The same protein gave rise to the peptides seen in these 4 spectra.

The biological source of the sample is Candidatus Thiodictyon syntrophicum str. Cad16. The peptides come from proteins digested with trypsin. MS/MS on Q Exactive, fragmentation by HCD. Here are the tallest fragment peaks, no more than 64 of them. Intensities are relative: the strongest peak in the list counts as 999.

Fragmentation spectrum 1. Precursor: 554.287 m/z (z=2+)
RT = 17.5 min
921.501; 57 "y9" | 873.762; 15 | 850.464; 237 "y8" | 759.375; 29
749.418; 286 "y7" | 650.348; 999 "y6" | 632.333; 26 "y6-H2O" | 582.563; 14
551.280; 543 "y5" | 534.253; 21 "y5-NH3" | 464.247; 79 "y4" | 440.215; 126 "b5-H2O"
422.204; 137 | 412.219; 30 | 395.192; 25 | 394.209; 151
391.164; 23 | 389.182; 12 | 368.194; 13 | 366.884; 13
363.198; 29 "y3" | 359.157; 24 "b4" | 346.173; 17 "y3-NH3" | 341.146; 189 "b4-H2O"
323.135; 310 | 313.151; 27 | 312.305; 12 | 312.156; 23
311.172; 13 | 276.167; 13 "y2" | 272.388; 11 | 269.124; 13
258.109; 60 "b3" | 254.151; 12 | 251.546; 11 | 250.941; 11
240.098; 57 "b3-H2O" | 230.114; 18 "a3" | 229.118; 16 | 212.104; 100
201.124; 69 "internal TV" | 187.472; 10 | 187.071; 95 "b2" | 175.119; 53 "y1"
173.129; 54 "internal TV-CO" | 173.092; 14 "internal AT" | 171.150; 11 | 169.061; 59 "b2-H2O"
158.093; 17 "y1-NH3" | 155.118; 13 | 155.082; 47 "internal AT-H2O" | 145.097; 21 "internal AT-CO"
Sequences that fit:
1. EGATVVSTSTR (confident)

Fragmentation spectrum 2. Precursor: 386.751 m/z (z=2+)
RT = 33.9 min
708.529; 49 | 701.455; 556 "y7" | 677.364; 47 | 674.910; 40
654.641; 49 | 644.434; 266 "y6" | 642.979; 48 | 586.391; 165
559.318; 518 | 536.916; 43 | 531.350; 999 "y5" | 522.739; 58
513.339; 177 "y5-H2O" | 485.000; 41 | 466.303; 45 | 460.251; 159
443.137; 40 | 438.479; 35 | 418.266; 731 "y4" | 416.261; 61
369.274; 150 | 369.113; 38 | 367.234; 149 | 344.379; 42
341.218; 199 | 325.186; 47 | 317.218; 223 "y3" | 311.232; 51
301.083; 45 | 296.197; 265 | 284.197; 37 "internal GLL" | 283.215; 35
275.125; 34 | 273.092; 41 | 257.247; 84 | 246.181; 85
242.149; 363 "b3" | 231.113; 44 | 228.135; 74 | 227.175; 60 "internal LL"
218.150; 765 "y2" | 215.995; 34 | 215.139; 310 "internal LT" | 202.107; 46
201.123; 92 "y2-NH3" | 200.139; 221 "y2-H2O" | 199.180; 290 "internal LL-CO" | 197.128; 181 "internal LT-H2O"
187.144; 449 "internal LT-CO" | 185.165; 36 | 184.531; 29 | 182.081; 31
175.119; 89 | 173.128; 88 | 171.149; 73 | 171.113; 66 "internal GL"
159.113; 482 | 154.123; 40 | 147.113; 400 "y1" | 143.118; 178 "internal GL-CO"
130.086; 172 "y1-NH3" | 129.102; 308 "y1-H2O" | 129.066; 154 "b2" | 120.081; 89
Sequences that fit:
1. AGLLTVAK (confident)

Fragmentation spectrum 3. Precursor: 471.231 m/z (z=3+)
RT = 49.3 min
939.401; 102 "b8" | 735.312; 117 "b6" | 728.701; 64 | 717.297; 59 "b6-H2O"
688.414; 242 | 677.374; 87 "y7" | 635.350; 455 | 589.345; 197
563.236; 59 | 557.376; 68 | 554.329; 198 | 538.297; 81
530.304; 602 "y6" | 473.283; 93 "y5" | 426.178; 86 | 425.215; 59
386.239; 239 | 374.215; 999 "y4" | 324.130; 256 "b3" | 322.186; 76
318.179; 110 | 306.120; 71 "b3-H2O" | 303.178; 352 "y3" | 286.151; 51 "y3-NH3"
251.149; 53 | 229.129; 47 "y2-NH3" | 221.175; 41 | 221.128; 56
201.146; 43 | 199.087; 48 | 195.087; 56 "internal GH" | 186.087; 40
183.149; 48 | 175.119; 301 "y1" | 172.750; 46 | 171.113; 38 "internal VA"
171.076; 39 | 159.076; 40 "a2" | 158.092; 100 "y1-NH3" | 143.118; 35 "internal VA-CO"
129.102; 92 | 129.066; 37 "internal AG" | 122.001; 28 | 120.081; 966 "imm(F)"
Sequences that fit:
1. EGHYFTFGVAGAR (confident)

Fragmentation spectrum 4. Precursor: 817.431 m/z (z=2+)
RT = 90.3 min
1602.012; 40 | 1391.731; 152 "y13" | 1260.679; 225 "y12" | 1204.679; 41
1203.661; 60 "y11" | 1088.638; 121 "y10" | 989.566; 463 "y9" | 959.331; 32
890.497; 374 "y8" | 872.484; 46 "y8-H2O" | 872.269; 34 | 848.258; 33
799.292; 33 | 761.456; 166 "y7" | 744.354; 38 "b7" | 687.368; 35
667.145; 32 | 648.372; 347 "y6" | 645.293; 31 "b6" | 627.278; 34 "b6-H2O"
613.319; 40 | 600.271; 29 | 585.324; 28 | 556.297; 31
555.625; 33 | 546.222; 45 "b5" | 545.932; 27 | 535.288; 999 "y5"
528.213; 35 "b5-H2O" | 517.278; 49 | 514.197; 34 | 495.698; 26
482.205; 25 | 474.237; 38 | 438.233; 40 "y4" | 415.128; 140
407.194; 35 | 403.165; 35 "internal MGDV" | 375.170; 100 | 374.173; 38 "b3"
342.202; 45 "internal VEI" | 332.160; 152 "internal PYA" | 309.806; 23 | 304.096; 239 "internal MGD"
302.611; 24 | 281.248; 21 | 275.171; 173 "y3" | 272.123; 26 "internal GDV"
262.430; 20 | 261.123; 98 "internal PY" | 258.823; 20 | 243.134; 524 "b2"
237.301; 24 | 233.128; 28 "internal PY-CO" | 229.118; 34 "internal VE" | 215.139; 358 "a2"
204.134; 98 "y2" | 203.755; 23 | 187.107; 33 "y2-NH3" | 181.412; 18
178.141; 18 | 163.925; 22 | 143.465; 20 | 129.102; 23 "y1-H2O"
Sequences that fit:
1. LEMGDVVEILPYAGK (confident)

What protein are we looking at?
Aconitate hydratase B (THSYN_10410, A0A2K8U8E1).

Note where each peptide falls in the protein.
LEMGDVVEILPYAGK (303-317), AGLLTVAK (563-570), EGHYFTFGVAGAR (753-765), EGATVVSTSTR (783-793).

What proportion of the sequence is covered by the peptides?
Sequence coverage is 5% (47 of 862 residues).